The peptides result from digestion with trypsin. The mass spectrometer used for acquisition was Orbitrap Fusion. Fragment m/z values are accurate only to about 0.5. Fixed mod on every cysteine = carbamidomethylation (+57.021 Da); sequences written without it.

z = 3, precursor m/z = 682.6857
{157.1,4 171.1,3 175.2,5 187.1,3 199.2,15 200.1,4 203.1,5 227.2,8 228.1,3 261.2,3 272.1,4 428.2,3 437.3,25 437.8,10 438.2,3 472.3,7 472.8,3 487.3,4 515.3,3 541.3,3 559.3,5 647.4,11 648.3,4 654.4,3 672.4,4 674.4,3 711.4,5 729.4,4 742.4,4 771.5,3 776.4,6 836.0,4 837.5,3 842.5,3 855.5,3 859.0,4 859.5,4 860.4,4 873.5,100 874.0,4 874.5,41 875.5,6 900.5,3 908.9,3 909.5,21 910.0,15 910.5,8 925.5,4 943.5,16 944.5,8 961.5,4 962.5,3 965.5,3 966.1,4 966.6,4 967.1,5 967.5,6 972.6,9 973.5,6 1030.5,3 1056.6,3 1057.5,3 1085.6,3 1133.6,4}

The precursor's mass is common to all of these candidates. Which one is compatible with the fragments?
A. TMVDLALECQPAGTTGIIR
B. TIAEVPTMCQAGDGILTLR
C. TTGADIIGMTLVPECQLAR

C, i.e. TTGADIIGMTLVPECQLAR. Looking at matched b and y ions, we get 4 for A, 3 for B and 14 for C.

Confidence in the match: near certain, 99%
Interpreted peaks:
ion	m/z
y_7	873.5
y_7++	437.3
b_10-H2O	943.5
y_5	647.4
y_8	972.6
b_10-H2O iso1	944.5
y_6	776.4
y_8 iso1	973.5
b_8-H2O	711.4
b_6	559.3
b_2	203.1
b_7	672.4
b_8	729.4
b_10	961.5
y_5 iso1	648.3
y_4	487.3
b_11-H2O	1056.6
b_7-H2O	654.4
b_6-H2O	541.3
y_9	1085.6
b_11-H2O iso1	1057.5
b_5-H2O	428.2
y_7-H2O	855.5